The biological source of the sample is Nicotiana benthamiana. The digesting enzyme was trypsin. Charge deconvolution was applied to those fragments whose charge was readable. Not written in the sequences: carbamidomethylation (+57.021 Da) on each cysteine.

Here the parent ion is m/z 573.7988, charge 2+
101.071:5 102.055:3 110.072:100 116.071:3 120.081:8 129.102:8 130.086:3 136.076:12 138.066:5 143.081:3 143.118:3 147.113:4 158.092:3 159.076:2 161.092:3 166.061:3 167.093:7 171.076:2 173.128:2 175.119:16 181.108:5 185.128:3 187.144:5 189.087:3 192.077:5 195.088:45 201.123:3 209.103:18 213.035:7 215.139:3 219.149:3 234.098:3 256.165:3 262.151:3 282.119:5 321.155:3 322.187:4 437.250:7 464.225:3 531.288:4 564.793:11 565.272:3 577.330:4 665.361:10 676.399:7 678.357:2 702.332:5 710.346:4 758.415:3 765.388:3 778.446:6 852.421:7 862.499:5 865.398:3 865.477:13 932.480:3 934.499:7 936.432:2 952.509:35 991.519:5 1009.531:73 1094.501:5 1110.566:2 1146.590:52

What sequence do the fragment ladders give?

The precursor at m/z 573.7988, charge 2+, has a neutral mass of 1145.583 Da.

y series read C-terminus first; origin at water plus a proton (19.018):
y1 175.119: +156.101 = R
y3 437.250: +262.131 = possibly V + Y (order not shown)
y5 665.361: +228.111 = possibly D + L/I, or E + V, or M + P (order not shown)
y6 778.446: +113.085 = L/I
y7 865.477: +87.031 = S
y8 952.509: +87.032 = S
y9 1009.531: +57.022 = G
The whole peptide (MH+) lies 137.06 above the last y ion, matching H

b series | from N-terminus | start H+ (1.007):
b2 195.088: +194.081 = possibly G + H (order not shown)
b3 282.119: +87.031 = S
b? 710.346: +428.227 = an open gap
The gap from the last b ion to the whole peptide (MH+, less water) is 418.23, which corresponds to an open gap

Putting the steps together: HGSSL{228.111}{262.131}R. This is not a full sequence. I and L are not distinguished.

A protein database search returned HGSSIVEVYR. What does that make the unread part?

VE accounts for the 228.111 gap (calc. 228.111).
VY accounts for the 262.131 gap (calc. 262.132).
Calculated mass 1145.583 Da; observed 1145.583 Da.

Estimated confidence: confident, 99%
Ion assignments:
* 102.055 = immonium E
* 110.072 = immonium H
* 136.076 = immonium Y
* 158.092 = y1-NH3
* 167.093 = a2
* 173.128 = internal SI-CO
* 175.119 = y1
* 195.088 = b2
* 201.123 = internal SI
* 282.119 = b3
* 321.155 = y2-NH3
* 437.250 = y3
* 464.225 = b5-H2O
* 564.793 = prec-H2O 2+
* 665.361 = y5
* 710.346 = b7
* 778.446 = y6
* 865.477 = y7
* 934.499 = y8-H2O
* 952.509 = y8
* 991.519 = y9-H2O
* 1009.531 = y9
* 1146.590 = prec